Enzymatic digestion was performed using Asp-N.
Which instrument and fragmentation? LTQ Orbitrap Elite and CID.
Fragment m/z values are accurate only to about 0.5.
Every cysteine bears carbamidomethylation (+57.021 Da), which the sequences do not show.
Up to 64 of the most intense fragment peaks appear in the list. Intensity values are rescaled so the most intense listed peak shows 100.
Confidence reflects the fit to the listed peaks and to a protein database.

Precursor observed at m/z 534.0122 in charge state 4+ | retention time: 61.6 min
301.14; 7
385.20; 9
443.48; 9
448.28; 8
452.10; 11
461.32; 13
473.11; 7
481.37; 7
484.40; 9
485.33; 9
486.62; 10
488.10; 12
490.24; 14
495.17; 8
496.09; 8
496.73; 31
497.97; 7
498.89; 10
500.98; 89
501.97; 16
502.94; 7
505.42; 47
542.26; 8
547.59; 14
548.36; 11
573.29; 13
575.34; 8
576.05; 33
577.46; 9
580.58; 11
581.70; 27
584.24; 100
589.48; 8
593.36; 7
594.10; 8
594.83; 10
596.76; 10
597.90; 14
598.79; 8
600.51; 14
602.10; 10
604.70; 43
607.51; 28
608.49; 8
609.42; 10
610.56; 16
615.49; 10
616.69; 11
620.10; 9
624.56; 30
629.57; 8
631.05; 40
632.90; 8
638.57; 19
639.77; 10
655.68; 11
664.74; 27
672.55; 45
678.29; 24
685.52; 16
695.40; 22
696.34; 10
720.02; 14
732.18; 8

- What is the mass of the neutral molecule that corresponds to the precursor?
  Mass (neutral) 2132.020 Da, computed as (m/z − 1.00728) × 4.

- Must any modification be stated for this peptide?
  No, none to report.

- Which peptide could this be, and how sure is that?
  1) DEKEAVSKYYPQFYHKT: very high

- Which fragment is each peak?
  607.51  b10 2+
695.40  y5
720.02  b12 2+
573.29  b5
696.34  y5 13C
385.20  y3
542.26  y8 2+

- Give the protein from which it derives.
  Sec14 cytosolic factor (sec14, Q10137), residues 93 to 109.

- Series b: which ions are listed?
  b5, b10 and b12.

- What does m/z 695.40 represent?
  The signal at m/z 695.40 corresponds to y5, namely the last 5 residues (FYHKT), charge 1+.

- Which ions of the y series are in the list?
  y3, y5 and y8.